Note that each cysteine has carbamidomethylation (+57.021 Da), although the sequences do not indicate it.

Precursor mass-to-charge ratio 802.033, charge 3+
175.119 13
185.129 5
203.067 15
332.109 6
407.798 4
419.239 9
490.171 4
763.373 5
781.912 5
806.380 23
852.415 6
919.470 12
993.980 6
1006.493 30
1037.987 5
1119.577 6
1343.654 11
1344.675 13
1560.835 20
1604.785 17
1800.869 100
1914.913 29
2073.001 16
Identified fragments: y1 +R 175.119 | y3 +FP 419.239 | y7 806.380 | y8 +I 919.470 | y9 +S 1006.493 | y10 +L 1119.577 | y12 +SH 1343.654 | y15²⁺ +SCI 852.415 | y16 +P 1800.869 | y17 +N 1914.913 | y19 +SA 2073.001 | b2 +SD 203.067 | b3 +E 332.109 | b5 +SA 490.171
Putative peptide: SDESANPSCISHLSIGTNDFPR (very high, 99%)
PTMs: only the fixed ones
Calculated mass: 2403.0761 Da
Measured neutral mass: 2403.077 Da

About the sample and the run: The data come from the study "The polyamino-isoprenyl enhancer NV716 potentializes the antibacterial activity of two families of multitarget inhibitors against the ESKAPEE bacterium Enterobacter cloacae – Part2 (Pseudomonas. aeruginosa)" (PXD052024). The sample was prepared from Pseudomonas aeruginosa BWHPSA046. Recorded for this sample: strain: PAO1; material: total cell lysate; extract: streptavidin enrichment of desthiobiotin-clicked proteins. The peptides result from digestion with trypsin. Mass spectrometer used: Q Exactive Plus. Note that fragments of known charge are reported as if singly charged.